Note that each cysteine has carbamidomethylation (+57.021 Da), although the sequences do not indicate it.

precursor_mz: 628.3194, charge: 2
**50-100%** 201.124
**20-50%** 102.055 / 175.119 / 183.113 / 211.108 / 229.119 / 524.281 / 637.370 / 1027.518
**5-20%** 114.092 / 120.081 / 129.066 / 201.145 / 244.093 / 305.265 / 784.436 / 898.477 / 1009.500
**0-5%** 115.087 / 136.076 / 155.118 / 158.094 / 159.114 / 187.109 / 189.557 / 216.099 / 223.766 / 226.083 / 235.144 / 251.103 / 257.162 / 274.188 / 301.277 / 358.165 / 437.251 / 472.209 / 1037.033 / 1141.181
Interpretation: [+42.0106]-SVENFLSYVR, 0.85
Modifications: acetylation on the N-terminus
Error: -0.2 ppm
Bonds covered: 8 of 9
Protein match: Peptidyl-prolyl cis-trans isomerase (ppiB, Q0KCB2)
Protein's organism: Cupriavidus necator
Order not shown by the fragments: S1-V2
Fragment annotation: 102.055 [a1], 120.081 [immonium F], 136.076 [immonium Y], 158.094 [y1-NH3], 175.119 [y1], 201.124 [a2], 211.108 [b2-H2O], 216.099 [EN-CO internal], 226.083 [EN-H2O internal], 229.119 [b2], 244.093 [EN internal], 251.103 [SY internal], 257.162 [y2-NH3], 274.188 [y2], 358.165 [b3], 437.251 [y3], 472.209 [b4], 524.281 [y4], 637.370 [y5], 784.436 [y6], 898.477 [y7], 1009.500 [y8-H2O], 1027.518 [y8]

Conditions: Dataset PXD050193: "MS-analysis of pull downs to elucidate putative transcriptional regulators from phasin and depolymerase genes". The sample comes from Cupriavidus necator H16. Sample conditions: strain: Re2058/pCB113 (derived from H16); material: promoter pull-down eluate from crude protein extract; medium: mineral salts medium with canola oil and urea; treatment: promoter DNA pull-down. For digestion, trypsin was used. Run on Q Exactive HF. Multiply charged fragments may be listed at their singly charged m/z, since the data were charge-deconvoluted.